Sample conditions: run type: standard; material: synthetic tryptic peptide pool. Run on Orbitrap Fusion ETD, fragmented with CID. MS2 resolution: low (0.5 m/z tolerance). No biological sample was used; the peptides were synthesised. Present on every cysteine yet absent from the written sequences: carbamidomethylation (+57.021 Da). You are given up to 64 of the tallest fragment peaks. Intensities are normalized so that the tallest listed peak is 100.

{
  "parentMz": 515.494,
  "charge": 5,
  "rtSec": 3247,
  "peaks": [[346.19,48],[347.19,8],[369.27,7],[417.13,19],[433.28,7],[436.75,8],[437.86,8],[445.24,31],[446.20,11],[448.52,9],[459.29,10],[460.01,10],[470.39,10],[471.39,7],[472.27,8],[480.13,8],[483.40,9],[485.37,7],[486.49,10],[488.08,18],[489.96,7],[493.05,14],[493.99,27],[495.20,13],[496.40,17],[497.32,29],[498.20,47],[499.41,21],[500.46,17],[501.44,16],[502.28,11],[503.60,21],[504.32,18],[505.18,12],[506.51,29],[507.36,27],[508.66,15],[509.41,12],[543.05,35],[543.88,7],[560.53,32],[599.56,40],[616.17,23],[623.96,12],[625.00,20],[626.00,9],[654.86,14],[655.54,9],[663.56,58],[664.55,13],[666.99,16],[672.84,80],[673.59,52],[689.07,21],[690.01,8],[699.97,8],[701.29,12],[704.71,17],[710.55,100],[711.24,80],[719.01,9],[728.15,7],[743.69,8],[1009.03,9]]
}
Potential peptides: {"LNHIFRPQIEQIIHEFLVAQK": 0.99}
Intensity explained: 37%
Bond coverage: 7 of 20
Peak assignments: 710.55 -> b17+++, 672.84 -> b16+++, 663.56 -> y11++, 346.19 -> y3, 599.56 -> y10++, 543.05 -> y9++, 560.53 -> b9++, 445.24 -> y4, 689.07 -> b11++, 625.00 -> b10++, 446.20 -> y4 M+1, 728.15 -> y12++